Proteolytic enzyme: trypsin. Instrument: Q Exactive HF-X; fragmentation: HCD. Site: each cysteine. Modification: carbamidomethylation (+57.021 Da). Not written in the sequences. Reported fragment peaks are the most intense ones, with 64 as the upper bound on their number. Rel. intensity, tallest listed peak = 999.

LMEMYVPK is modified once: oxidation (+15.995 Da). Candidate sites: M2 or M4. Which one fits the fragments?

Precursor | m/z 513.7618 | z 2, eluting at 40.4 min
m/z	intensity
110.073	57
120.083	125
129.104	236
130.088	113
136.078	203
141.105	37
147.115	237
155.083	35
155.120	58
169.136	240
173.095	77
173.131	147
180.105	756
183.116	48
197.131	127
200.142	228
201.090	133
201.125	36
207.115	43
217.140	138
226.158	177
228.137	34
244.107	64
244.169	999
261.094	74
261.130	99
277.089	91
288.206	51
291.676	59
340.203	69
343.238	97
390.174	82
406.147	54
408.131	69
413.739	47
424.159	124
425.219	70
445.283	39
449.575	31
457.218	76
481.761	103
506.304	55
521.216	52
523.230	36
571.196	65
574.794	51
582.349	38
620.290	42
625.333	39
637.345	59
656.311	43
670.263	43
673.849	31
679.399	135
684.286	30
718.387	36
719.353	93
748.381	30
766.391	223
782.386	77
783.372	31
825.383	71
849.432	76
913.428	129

On the basis of b2 at 261.130, b3 at 390.174 and y6 at 766.391, the site that fits is M2, not M4. The residue carrying it is M2: LM[Oxidation]EMYVPK.

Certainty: near certain, 99%
Fragment annotation:
129.10: y1-H2O
130.09: y1-NH3
136.08: immonium Y
147.12: y1
197.13: b2-CH4SO
226.16: y2-H2O
244.17: y2
261.13: b2
343.24: y3
390.17: b3
406.15: int(EMY-H2O)
408.13: int(M[Oxidation]EM)
424.16: int(EMY)
425.22: y7-CH4SO++
457.22: y7++
481.76: parent-CH4SO++
506.30: y4
521.22: b4
523.23: int(EMYV)
571.20: int(M[Oxidation]EMY)
637.35: y5
684.29: b5
719.35: b6-CH4SO
748.38: y6-H2O
766.39: y6
849.43: y7-CH4SO
913.43: y7